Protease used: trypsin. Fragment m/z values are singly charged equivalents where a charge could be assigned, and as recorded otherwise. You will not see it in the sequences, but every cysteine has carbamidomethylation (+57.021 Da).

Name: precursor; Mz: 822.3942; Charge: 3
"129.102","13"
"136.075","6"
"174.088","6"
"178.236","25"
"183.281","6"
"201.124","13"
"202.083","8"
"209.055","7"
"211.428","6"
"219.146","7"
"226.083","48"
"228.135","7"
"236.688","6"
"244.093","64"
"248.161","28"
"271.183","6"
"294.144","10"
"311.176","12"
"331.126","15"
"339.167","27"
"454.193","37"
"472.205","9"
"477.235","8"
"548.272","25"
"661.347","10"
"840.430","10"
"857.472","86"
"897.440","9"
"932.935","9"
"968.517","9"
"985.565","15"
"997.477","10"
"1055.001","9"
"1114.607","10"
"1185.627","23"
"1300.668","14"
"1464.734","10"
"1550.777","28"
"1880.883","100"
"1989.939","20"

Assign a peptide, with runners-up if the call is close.
ENIDISNESYDAEKPVIANDTK, 0.99

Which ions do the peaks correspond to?
y2 = 248.161, y4 = 477.235, y5 = 548.272, y6 = 661.347, y8 = 857.472, y9 = 985.565, y10 = 1114.607, y11 = 1185.627, y12 = 1300.668, y14 = 1550.777, y16++ = 897.440, y17 = 1880.883, y18++ = 997.477, y19++ = 1055.001, b2 = 244.093, b4 = 472.205, y1-H2O = 129.102, y8-NH3 = 840.430, b2-H2O = 226.083, b3-H2O = 339.167, b4-H2O = 454.193, int. SN-CO = 174.088, int. IS = 201.124, int. SN = 202.083, int. NI = 228.135, int. SNE = 331.126, immonium Y = 136.075

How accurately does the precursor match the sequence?
Compared with the calculated m/z (822.3941), the error amounts to +0.1 ppm.

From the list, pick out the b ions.
b2 and b4.

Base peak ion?
m/z 1880.883 is assigned as y17, that is, the last 17 residues (SNESYDAEKPVIANDTK), charge 1+.